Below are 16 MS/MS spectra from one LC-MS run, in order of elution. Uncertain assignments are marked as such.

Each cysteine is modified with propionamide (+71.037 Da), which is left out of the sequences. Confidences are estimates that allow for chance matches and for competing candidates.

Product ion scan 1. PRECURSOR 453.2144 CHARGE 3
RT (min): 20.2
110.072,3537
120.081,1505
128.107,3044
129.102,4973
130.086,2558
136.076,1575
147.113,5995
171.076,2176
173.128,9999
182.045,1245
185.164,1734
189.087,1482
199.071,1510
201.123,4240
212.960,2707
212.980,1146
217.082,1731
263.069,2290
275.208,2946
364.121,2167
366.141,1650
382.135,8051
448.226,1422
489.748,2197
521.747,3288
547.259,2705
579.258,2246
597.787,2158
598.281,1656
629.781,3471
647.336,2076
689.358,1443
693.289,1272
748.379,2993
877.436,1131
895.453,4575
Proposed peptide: VTDM(+15.99)FTDQEKK [0.99]
PTMs: oxidation on M4
Molecular formula: C57H92N14O22S
Calculated mass: 1356.6231 Da
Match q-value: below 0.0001
Explained peaks:
110.072,3537 ?
120.081,1505 imm. F
128.107,3044 ?
129.102,4973 y1-H2O
130.086,2558 y1-NH3
136.076,1575 ?
147.113,5995 y1
171.076,2176 ?
173.128,9999 a2
182.045,1245 ?
185.164,1734 ?
189.087,1482 internal-TD-CO
199.071,1510 internal-TD-H2O
201.123,4240 b2
212.960,2707 ?
212.980,1146 ?
217.082,1731 internal-TD
263.069,2290 internal-DM(+15.99)
275.208,2946 y2
364.121,2167 ?
366.141,1650 ?
382.135,8051 ?
448.226,1422 y7^2
489.748,2197 y8-CH4SO^2
521.747,3288 y8^2
547.259,2705 y9-CH4SO^2
579.258,2246 y9^2
597.787,2158 y10-CH4SO^2
598.281,1656 ?
629.781,3471 y10^2
647.336,2076 y5
689.358,1443 ?
693.289,1272 b6-H2O
748.379,2993 y6
877.436,1131 y7-H2O
895.453,4575 y7

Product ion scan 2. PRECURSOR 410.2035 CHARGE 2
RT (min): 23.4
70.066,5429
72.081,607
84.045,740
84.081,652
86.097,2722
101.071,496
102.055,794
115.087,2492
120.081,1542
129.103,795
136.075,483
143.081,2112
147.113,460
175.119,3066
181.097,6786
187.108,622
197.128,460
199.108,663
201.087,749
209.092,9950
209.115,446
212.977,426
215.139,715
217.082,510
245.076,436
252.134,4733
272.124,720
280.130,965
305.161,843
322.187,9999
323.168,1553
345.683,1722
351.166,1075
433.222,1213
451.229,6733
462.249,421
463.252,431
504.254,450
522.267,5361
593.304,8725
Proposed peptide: EPAAEFR [0.99]
PTMs: none
Molecular formula: C36H54N10O12
Calculated mass: 818.3923 Da
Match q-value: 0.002
Explained peaks:
70.066,5429 imm. P
72.081,607 ?
84.045,740 imm. E-H2O
84.081,652 ?
86.097,2722 ?
101.071,496 ?
102.055,794 a1
115.087,2492 internal-AA-CO
120.081,1542 imm. F
129.103,795 ?
136.075,483 ?
143.081,2112 internal-AA
147.113,460 ?
175.119,3066 y1
181.097,6786 ?
187.108,622 ?
197.128,460 ?
199.108,663 a2
201.087,749 internal-AE
209.092,9950 b2-H2O
209.115,446 ?
212.977,426 ?
215.139,715 ?
217.082,510 ?
245.076,436 ?
252.134,4733 ?
272.124,720 internal-AAE
280.130,965 b3-H2O
305.161,843 y2-NH3
322.187,9999 y2
323.168,1553 ?
345.683,1722 y6^2
351.166,1075 b4-H2O
433.222,1213 y3-H2O
451.229,6733 y3
462.249,421 ?
463.252,431 ?
504.254,450 y4-H2O
522.267,5361 y4
593.304,8725 y5

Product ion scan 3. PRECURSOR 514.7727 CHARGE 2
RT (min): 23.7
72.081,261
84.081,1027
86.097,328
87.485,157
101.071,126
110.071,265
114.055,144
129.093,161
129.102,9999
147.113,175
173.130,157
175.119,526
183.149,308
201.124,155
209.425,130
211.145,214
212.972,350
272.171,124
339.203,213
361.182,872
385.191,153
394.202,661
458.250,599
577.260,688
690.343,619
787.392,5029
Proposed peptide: (+42.01)-AKPLTDGER [0.99]
PTMs: acetylation on the N-terminus
Molecular formula: C43H73N13O16
Calculated mass: 1027.5298 Da
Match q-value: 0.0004
Explained peaks:
72.081,261 ?
84.081,1027 imm. K-NH3
86.097,328 imm. L/I
87.485,157 ?
101.071,126 ?
110.071,265 ?
114.055,144 b1
129.093,161 ?
129.102,9999 ?
147.113,175 ?
173.130,157 ?
175.119,526 y1
183.149,308 internal-PL-CO
201.124,155 ?
209.425,130 ?
211.145,214 internal-PL
212.972,350 ?
272.171,124 ?
339.203,213 b3
361.182,872 y3
385.191,153 y7-H2O^2
394.202,661 y7^2
458.250,599 y8^2
577.260,688 y5
690.343,619 y6
787.392,5029 y7

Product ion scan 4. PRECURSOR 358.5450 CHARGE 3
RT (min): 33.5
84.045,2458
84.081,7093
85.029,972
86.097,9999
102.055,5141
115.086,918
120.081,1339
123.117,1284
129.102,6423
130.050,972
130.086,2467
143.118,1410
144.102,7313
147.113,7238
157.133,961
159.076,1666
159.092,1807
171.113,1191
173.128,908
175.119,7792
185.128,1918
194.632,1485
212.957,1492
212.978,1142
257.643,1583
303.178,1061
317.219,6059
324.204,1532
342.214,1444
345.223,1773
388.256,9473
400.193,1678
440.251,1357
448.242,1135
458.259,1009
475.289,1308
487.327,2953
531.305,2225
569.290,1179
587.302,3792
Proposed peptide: KIDTEVAGLK [0.99]
PTMs: none
Molecular formula: C47H84N12O16
Calculated mass: 1072.6128 Da
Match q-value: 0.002
Explained peaks:
84.045,2458 imm. E-H2O
84.081,7093 imm. K-NH3
85.029,972 ?
86.097,9999 imm. L/I
102.055,5141 imm. E
115.086,918 ?
120.081,1339 ?
123.117,1284 ?
129.102,6423 y1-H2O
130.050,972 ?
130.086,2467 y1-NH3
143.118,1410 internal-VA-CO
144.102,7313 ?
147.113,7238 y1
157.133,961 ?
159.076,1666 ?
159.092,1807 ?
171.113,1191 internal-VA
173.128,908 ?
175.119,7792 ?
185.128,1918 ?
194.632,1485 y4^2
212.957,1492 ?
212.978,1142 ?
257.643,1583 ?
303.178,1061 ?
317.219,6059 y3
324.204,1532 ?
342.214,1444 ?
345.223,1773 ?
388.256,9473 y4
400.193,1678 ?
440.251,1357 b4-H2O
448.242,1135 ?
458.259,1009 b4
475.289,1308 ?
487.327,2953 y5
531.305,2225 ?
569.290,1179 b5-H2O
587.302,3792 b5

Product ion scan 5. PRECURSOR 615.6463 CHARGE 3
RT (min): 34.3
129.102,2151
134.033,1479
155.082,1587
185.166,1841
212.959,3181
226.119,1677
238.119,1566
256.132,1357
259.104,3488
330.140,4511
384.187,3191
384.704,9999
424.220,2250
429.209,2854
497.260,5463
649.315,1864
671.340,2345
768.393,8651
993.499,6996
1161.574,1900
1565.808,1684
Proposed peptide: SGNAVPSAPAPGAPPQSPSR [0.90]
PTMs: none
Molecular formula: C78H125N25O27
Calculated mass: 1843.9177 Da
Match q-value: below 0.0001
Explained peaks:
129.102,2151 ?
134.033,1479 ?
155.082,1587 internal-PG
185.166,1841 ?
212.959,3181 ?
226.119,1677 internal-PQ
238.119,1566 ?
256.132,1357 ?
259.104,3488 b3
330.140,4511 b4
384.187,3191 ?
384.704,9999 y7^2
424.220,2250 internal-PSAPA
429.209,2854 b5
497.260,5463 y10^2
649.315,1864 ?
671.340,2345 y6
768.393,8651 y7
993.499,6996 y10
1161.574,1900 ?
1565.808,1684 ?

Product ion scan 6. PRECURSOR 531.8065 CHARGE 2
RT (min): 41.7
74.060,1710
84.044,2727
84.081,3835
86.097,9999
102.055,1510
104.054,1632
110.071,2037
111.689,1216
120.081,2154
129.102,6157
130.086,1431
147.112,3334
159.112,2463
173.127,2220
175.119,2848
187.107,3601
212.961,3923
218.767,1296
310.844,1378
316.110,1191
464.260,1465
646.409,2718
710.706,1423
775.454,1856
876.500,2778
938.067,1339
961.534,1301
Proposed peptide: VSTEVTLSVK [0.90]
PTMs: none
Molecular formula: C46H83N11O17
Calculated mass: 1061.5968 Da
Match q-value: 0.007
Explained peaks:
74.060,1710 imm. T
84.044,2727 imm. E-H2O
84.081,3835 imm. K-NH3
86.097,9999 imm. L/I
102.055,1510 imm. E
104.054,1632 ?
110.071,2037 ?
111.689,1216 ?
120.081,2154 ?
129.102,6157 y1-H2O
130.086,1431 y1-NH3
147.112,3334 y1
159.112,2463 a2
173.127,2220 ?
175.119,2848 ?
187.107,3601 b2
212.961,3923 ?
218.767,1296 ?
310.844,1378 ?
316.110,1191 ?
464.260,1465 ?
646.409,2718 y6
710.706,1423 ?
775.454,1856 y7
876.500,2778 y8
938.067,1339 ?
961.534,1301 ?

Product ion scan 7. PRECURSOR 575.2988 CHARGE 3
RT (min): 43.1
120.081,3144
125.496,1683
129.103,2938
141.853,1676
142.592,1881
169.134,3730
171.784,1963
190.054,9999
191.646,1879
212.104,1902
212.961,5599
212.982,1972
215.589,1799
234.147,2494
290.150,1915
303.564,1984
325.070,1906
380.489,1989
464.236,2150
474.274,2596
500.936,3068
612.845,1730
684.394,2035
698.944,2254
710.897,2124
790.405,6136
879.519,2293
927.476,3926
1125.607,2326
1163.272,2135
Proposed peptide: (+42.01)-M(+15.99)NPVVVVHGGGASNISK [0.90]
PTMs: acetylation on the N-terminus and oxidation on M1
Molecular formula: C73H122N22O24S
Calculated mass: 1722.8723 Da
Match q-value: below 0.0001
Explained peaks:
120.081,3144 ?
125.496,1683 ?
129.103,2938 y1-H2O
141.853,1676 ?
142.592,1881 ?
169.134,3730 ?
171.784,1963 ?
190.054,9999 b1
191.646,1879 ?
212.104,1902 ?
212.961,5599 ?
212.982,1972 ?
215.589,1799 ?
234.147,2494 y2
290.150,1915 ?
303.564,1984 ?
325.070,1906 ?
380.489,1989 ?
464.236,2150 y10^2
474.274,2596 y15^3
500.936,3068 ?
612.845,1730 y13^2
684.394,2035 ?
698.944,2254 ?
710.897,2124 y15^2
790.405,6136 y9
879.519,2293 ?
927.476,3926 y10
1125.607,2326 y12
1163.272,2135 ?

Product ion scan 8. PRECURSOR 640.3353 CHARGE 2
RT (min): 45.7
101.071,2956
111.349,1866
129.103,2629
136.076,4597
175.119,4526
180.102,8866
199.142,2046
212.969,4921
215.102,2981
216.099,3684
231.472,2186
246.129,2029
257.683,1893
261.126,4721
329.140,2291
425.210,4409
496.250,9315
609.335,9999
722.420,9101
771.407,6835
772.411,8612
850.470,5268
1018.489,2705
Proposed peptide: VDNTQLIASYR [0.99]
PTMs: none
Molecular formula: C55H90N16O19
Calculated mass: 1278.6568 Da
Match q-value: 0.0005
Explained peaks:
101.071,2956 imm. Q
111.349,1866 ?
129.103,2629 ?
136.076,4597 imm. Y
175.119,4526 y1
180.102,8866 ?
199.142,2046 ?
212.969,4921 ?
215.102,2981 b2
216.099,3684 internal-NT
231.472,2186 ?
246.129,2029 ?
257.683,1893 ?
261.126,4721 ?
329.140,2291 b3
425.210,4409 y3
496.250,9315 y4
609.335,9999 y5
722.420,9101 y6
771.407,6835 ?
772.411,8612 ?
850.470,5268 y7
1018.489,2705 ?

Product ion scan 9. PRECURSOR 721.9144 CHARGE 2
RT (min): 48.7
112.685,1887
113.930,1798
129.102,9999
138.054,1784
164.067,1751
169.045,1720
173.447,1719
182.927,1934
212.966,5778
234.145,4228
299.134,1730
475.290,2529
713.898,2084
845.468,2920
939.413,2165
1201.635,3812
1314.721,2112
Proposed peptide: KLEVQLQELQSK [0.90]
PTMs: none
Molecular formula: C63H111N17O21
Calculated mass: 1441.8140 Da
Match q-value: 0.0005
Explained peaks:
112.685,1887 ?
113.930,1798 ?
129.102,9999 y1-H2O
138.054,1784 ?
164.067,1751 ?
169.045,1720 ?
173.447,1719 ?
182.927,1934 ?
212.966,5778 ?
234.145,4228 y2
299.134,1730 ?
475.290,2529 y4
713.898,2084 ?
845.468,2920 y7
939.413,2165 ?
1201.635,3812 y10
1314.721,2112 y11

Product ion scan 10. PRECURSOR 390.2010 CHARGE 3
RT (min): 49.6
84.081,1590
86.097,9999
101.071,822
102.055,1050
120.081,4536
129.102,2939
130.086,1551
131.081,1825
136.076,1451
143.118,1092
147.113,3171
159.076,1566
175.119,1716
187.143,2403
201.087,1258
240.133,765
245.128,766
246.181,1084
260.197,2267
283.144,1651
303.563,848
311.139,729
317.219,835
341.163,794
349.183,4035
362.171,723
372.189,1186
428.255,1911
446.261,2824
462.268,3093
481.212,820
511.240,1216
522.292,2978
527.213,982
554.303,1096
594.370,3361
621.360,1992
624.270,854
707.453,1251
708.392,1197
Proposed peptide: FYTDPVEAVK [0.99]
PTMs: none
Molecular formula: C55H81N11O17
Calculated mass: 1167.5812 Da
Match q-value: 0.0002
Explained peaks:
84.081,1590 imm. K-NH3
86.097,9999 ?
101.071,822 ?
102.055,1050 imm. E
120.081,4536 imm. F
129.102,2939 y1-H2O
130.086,1551 y1-NH3
131.081,1825 ?
136.076,1451 imm. Y
143.118,1092 ?
147.113,3171 y1
159.076,1566 ?
175.119,1716 ?
187.143,2403 ?
201.087,1258 ?
240.133,765 ?
245.128,766 ?
246.181,1084 y2
260.197,2267 ?
283.144,1651 a2
303.563,848 ?
311.139,729 b2
317.219,835 y3
341.163,794 ?
349.183,4035 ?
362.171,723 ?
372.189,1186 ?
428.255,1911 y4-H2O
446.261,2824 y4
462.268,3093 ?
481.212,820 ?
511.240,1216 ?
522.292,2978 ?
527.213,982 b4
554.303,1096 ?
594.370,3361 ?
621.360,1992 ?
624.270,854 b5
707.453,1251 ?
708.392,1197 ?
Probably mixed in: LRPVAGLLSSR [z=3] - y1 = 175.119 | y3 = 349.183 | y4 = 462.268 | b6 = 594.370 | b7 = 707.453

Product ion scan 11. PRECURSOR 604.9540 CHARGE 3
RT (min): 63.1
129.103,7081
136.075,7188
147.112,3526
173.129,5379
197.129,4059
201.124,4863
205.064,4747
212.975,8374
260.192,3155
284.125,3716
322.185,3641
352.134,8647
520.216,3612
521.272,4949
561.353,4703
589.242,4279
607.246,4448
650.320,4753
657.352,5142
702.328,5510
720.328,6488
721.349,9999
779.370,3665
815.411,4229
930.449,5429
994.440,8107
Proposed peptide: M(+15.99)GFPASIVDSAAENM(+15.99)IK [0.99]
PTMs: oxidation on M1 and oxidation on M15
Molecular formula: C77H125N19O27S2
Calculated mass: 1811.8434 Da
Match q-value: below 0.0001
Explained peaks:
129.103,7081 y1-H2O
136.075,7188 ?
147.112,3526 y1
173.129,5379 internal-SI-CO
197.129,4059 ?
201.124,4863 internal-SI
205.064,4747 b2
212.975,8374 ?
260.192,3155 y2
284.125,3716 ?
322.185,3641 ?
352.134,8647 b3
520.216,3612 b5
521.272,4949 y4
561.353,4703 ?
589.242,4279 b6-H2O
607.246,4448 b6
650.320,4753 y5
657.352,5142 y6-CH4SO
702.328,5510 b7-H2O
720.328,6488 b7
721.349,9999 y6
779.370,3665 ?
815.411,4229 ?
930.449,5429 y9-CH4SO
994.440,8107 y9

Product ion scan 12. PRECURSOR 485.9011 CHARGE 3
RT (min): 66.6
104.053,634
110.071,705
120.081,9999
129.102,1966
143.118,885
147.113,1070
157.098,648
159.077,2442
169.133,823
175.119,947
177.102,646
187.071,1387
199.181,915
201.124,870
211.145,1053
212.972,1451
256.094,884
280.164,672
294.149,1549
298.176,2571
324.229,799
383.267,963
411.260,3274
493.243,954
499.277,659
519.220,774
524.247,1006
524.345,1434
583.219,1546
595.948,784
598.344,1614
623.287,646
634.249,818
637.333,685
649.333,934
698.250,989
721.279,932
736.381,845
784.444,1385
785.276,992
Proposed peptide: SPLIIFSDCDM(+15.99)K [0.99]
PTMs: oxidation on M11
Molecular formula: C63H102N14O21S2
Calculated mass: 1454.6785 Da
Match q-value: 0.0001
Explained peaks:
104.053,634 imm. M
110.071,705 ?
120.081,9999 imm. F
129.102,1966 y1-H2O
143.118,885 ?
147.113,1070 y1
157.098,648 a2
159.077,2442 ?
169.133,823 ?
175.119,947 ?
177.102,646 ?
187.071,1387 ?
199.181,915 ?
201.124,870 ?
211.145,1053 internal-PL
212.972,1451 ?
256.094,884 ?
280.164,672 b3-H2O
294.149,1549 y2
298.176,2571 b3
324.229,799 internal-PLI
383.267,963 a4
411.260,3274 b4
493.243,954 ?
499.277,659 ?
519.220,774 y4-CH4SO
524.247,1006 ?
524.345,1434 b5
583.219,1546 y4
595.948,784 ?
598.344,1614 ?
623.287,646 ?
634.249,818 y5-CH4SO
637.333,685 ?
649.333,934 ?
698.250,989 y5
721.279,932 y6-CH4SO
736.381,845 ?
784.444,1385 ?
785.276,992 y6

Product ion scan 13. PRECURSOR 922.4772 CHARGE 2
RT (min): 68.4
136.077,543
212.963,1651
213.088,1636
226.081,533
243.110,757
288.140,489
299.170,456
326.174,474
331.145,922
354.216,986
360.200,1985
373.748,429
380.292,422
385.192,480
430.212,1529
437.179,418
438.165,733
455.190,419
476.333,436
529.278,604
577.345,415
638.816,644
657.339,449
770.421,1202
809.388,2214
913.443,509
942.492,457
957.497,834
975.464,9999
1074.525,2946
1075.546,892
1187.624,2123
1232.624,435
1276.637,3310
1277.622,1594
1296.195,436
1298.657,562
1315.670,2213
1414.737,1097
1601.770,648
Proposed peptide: VGMAAVQLVPGQAFDGQR [0.90]
PTMs: none
Molecular formula: C80H130N24O24S
Calculated mass: 1842.9411 Da
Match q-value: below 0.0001
Explained peaks:
136.077,543 ?
212.963,1651 ?
213.088,1636 ?
226.081,533 ?
243.110,757 ?
288.140,489 b3
299.170,456 internal-AVQ
326.174,474 ?
331.145,922 internal-GMAA
354.216,986 ?
360.200,1985 y3
373.748,429 ?
380.292,422 ?
385.192,480 ?
430.212,1529 b5
437.179,418 ?
438.165,733 ?
455.190,419 ?
476.333,436 ?
529.278,604 b6
577.345,415 ?
638.816,644 ?
657.339,449 b7
770.421,1202 b8
809.388,2214 ?
913.443,509 ?
942.492,457 ?
957.497,834 ?
975.464,9999 y9
1074.525,2946 y10
1075.546,892 ?
1187.624,2123 y11
1232.624,435 ?
1276.637,3310 ?
1277.622,1594 ?
1296.195,436 ?
1298.657,562 y12-NH3
1315.670,2213 y12
1414.737,1097 y13
1601.770,648 ?

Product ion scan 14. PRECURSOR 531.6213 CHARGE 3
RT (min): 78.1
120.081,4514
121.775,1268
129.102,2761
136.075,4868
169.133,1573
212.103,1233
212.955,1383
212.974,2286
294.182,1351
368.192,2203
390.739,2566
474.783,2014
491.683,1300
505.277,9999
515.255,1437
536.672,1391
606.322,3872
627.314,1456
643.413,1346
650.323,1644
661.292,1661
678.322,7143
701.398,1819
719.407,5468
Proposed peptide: FPGVNYPVLTPNFK [0.90]
PTMs: none
Molecular formula: C78H113N17O19
Calculated mass: 1591.8399 Da
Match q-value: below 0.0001
Explained peaks:
120.081,4514 imm. F
121.775,1268 ?
129.102,2761 y1-H2O
136.075,4868 imm. Y
169.133,1573 ?
212.103,1233 internal-PN
212.955,1383 ?
212.974,2286 ?
294.182,1351 y2
368.192,2203 internal-PGVN
390.739,2566 ?
474.783,2014 ?
491.683,1300 ?
505.277,9999 y4
515.255,1437 b5
536.672,1391 ?
606.322,3872 y5
627.314,1456 ?
643.413,1346 ?
650.323,1644 ?
661.292,1661 b6-NH3
678.322,7143 b6
701.398,1819 y6-H2O
719.407,5468 y6

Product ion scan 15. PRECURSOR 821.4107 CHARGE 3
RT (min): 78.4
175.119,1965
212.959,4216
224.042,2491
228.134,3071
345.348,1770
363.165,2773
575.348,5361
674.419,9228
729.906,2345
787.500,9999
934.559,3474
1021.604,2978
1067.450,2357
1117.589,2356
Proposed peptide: LNPDHQTCSPYNSFIVVSTLR [0.90]
PTMs: only the fixed ones
Molecular formula: C108H168N30O34S
Calculated mass: 2461.2060 Da
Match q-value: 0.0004
Explained peaks:
175.119,1965 y1
212.959,4216 ?
224.042,2491 ?
228.134,3071 b2
345.348,1770 ?
363.165,2773 ?
575.348,5361 y5
674.419,9228 y6
729.906,2345 ?
787.500,9999 y7
934.559,3474 y8
1021.604,2978 y9
1067.450,2357 b9
1117.589,2356 ?

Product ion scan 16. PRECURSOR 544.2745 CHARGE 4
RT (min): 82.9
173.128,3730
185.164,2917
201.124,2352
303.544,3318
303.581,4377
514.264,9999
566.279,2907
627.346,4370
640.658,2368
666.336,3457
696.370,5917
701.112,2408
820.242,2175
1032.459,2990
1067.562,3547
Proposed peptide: RLEDLSESIVNDFAYM(+15.99)KK [0.60]
Explained peaks:
173.128,3730 internal-LS-CO
185.164,2917 ?
201.124,2352 internal-LS
303.544,3318 ?
303.581,4377 ?
514.264,9999 b4
566.279,2907 y9^2
627.346,4370 b5
640.658,2368 ?
666.336,3457 y11^2
696.370,5917 b6-H2O
701.112,2408 ?
820.242,2175 ?
1032.459,2990 ?
1067.562,3547 ?

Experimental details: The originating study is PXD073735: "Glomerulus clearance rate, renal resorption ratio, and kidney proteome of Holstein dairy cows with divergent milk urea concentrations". Sample from Bos taurus. Sample conditions: strain: German Holstein; material: kidney cortex and medulla; medium: total mixed ration, 15% crude protein. enzyme=trypsin. Note that the instrument was Q Exactive HF.